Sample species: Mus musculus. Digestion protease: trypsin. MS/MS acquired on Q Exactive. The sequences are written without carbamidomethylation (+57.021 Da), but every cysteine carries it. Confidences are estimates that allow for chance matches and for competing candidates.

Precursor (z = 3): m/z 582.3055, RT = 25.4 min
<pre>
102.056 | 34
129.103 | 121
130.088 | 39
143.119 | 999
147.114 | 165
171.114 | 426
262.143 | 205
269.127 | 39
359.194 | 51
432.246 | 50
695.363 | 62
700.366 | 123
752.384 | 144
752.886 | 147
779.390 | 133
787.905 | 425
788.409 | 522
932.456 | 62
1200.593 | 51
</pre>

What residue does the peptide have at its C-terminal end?
Lysine (K)

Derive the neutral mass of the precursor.
The m/z less the proton mass (1.00728), all multiplied by 3, is 1743.895 Da.

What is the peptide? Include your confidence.
AVANTMRTSLGPNGLDK [firm, 99%]

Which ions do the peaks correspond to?
147.114 y(1) | 262.143 y(2) | 432.246 y(4) | 700.366 y(7) | 695.363 y(13)^2 | 752.384 y(14)^2 | 787.905 y(15)^2 | 171.114 b(2) | 932.456 b(9) | 129.103 y(1)-18 | 130.088 y(1)-17 | 779.390 y(15)-17^2 | 143.119 a(2) | 269.127 internal GPN | 359.194 internal TSLG | 752.886 y(14)^2 M+1 | 788.409 y(15)^2 M+1

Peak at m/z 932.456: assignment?
m/z 932.456 is assigned as b(9), that is, the first 9 residues (AVANTMRTS), charge 1+.

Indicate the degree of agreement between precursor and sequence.
m/z calculated: 582.3052. Resulting error: +0.5 ppm.

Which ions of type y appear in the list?
y1, y2, y4, y7, y13, y14 and y15.